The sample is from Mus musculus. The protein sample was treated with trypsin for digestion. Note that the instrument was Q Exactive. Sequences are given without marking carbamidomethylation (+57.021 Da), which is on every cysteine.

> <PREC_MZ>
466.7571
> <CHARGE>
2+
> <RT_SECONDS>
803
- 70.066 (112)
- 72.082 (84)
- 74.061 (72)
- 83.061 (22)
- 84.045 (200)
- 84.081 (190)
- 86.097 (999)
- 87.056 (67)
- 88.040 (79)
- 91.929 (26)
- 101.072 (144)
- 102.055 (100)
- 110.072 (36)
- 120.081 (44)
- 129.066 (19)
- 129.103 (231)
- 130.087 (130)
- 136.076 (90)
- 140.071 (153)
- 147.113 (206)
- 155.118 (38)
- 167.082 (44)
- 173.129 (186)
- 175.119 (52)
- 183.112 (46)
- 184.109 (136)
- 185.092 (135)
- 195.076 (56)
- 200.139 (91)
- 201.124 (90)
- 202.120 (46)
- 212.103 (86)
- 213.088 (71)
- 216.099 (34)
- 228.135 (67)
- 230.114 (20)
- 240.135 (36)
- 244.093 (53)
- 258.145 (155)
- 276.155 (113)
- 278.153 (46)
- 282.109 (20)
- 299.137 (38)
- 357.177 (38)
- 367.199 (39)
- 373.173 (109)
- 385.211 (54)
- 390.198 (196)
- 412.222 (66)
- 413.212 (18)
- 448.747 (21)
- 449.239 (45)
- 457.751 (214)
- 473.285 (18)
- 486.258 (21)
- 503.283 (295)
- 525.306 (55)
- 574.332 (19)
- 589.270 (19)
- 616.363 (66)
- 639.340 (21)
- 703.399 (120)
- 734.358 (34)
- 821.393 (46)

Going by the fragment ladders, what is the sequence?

Taking the precursor at m/z 466.7571 with its charge of 2+, we get a neutral mass of 931.500 Da.

y ions read from the C-terminal end; the starting point is water plus a proton (19.018):
y1 147.113: +128.095 = K
y2 276.155: +129.042 = E
y3 390.198: +114.043 = N
y4 503.283: +113.085 = L/I
y5 616.363: +113.080 = L/I
y6 703.399: +87.036 = S
Gap from the last y ion to MH+: 229.11 = a gap that could be Q + T

These steps get as far as [229.11 Da]SLLNEK, leaving the gaps open. Any L could be I.

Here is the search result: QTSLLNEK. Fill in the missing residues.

- QT: calculated 229.106, observed 229.11
Peptide mass: 931.497 Da (calculated).

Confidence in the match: high, 99%
Fragment matches: imm. L/I (86.097), y4 (503.283), y1-H2O (129.103), prec-H2O 2+ (457.751), y1 (147.113), imm. E-H2O (84.045), y3 (390.198), imm. K-NH3 (84.081), int(SL-CO) (173.129), y2-H2O (258.145), a1 (101.072), y1-NH3 (130.087), y6 (703.399), y2 (276.155), y3-NH3 (373.173), imm. E (102.055), int(LN-CO) (200.139), int(SL) (201.124), b2-H2O (212.103), imm. T (74.061), b2-NH3 (213.088), imm. N (87.056), int(LN) (228.135), b4-H2O (412.222), y5 (616.363), b5-H2O (525.306), int(NE) (244.093), int(SL-H2O) (183.112), a2 (202.120), b3-H2O (299.137), int(LNE) (357.177), int(NE-CO) (216.099), y4-NH3 (486.258), b6-H2O (639.340), b2 (230.114)